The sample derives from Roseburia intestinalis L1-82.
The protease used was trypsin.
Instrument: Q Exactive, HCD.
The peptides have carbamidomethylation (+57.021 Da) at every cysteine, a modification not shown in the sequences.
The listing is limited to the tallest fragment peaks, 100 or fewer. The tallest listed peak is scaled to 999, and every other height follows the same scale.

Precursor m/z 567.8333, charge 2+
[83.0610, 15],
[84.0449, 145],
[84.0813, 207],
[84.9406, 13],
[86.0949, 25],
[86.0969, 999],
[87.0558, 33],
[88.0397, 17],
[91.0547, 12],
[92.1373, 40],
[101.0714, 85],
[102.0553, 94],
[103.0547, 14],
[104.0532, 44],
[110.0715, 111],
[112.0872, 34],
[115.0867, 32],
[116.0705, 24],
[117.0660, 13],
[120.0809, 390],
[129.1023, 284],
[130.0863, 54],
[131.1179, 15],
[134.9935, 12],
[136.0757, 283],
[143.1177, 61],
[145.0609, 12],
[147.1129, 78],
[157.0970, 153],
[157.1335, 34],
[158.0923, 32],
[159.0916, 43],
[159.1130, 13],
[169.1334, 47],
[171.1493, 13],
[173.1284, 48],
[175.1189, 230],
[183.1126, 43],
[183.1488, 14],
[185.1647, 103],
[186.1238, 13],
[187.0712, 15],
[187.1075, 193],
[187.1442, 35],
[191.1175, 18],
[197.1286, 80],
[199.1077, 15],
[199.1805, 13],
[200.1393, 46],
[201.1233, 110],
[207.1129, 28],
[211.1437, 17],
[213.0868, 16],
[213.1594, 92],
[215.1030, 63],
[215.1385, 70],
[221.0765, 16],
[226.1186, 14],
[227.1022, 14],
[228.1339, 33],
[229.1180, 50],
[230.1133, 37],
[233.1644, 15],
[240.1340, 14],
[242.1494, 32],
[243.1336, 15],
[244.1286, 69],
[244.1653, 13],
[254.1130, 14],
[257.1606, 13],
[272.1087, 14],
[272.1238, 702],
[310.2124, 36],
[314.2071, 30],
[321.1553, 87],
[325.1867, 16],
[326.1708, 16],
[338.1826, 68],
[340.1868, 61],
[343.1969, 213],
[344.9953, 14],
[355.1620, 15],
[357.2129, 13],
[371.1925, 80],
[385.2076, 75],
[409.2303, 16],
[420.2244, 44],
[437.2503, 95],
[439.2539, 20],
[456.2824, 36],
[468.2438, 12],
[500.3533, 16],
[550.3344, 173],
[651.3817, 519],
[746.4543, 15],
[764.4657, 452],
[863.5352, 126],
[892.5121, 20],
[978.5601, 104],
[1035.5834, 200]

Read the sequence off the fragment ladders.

Since the precursor at m/z 567.8333 has charge 2+, its neutral mass is 1133.652 Da.

y series from the C-terminal end, starting value H2O + H+ (19.018):
y1 175.1189: +156.1011 = R
y2 338.1826: +163.0637 = Y
y3 437.2503: +99.0677 = V
y4 550.3344: +113.0841 = L/I
y5 651.3817: +101.0473 = T
y6 764.4657: +113.0840 = L/I
y7 863.5352: +99.0695 = V
y8 978.5601: +115.0249 = D
y9 1035.5834: +57.0233 = G
From the end of the y ladder to the whole peptide (MH+): 99.08 = V

b ladder as read from the N-terminus, with a proton (1.007) as the base:
b(n) 157.0970: +156.0897 = tentatively R, or G + V, order unknown
b(n) 272.1238: +115.0268 = D
b(n) 371.1925: +99.0687 = V

We match the spectrum to VGDVLTIVYR, calculated mass 1133.644 Da. These steps cannot tell L from I.

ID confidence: very strong
Labelled peaks:
175.1189	y1
338.1826	y2
437.2503	y3
550.3344	y4
651.3817	y5
764.4657	y6
863.5352	y7
978.5601	y8
1035.5834	y9
157.0970	b2
272.1238	b3
371.1925	b4
158.0923	y1-NH3
321.1553	y2-NH3
420.2244	y3-NH3
746.4543	y6-H2O
254.1130	b3-H2O
129.1023	a2
244.1286	a3
343.1969	a4
185.1647	int VL-CO
187.1075	int DV-CO
187.1442	int LT-CO
197.1286	int LT-H2O
213.1594	int VL
215.1030	int DV
215.1385	int LT
314.2071	int VLT
385.2076	int GDVL
86.0969	L/I immonium
88.0397	D immonium
112.0872	R-NH3 immonium
136.0757	Y immonium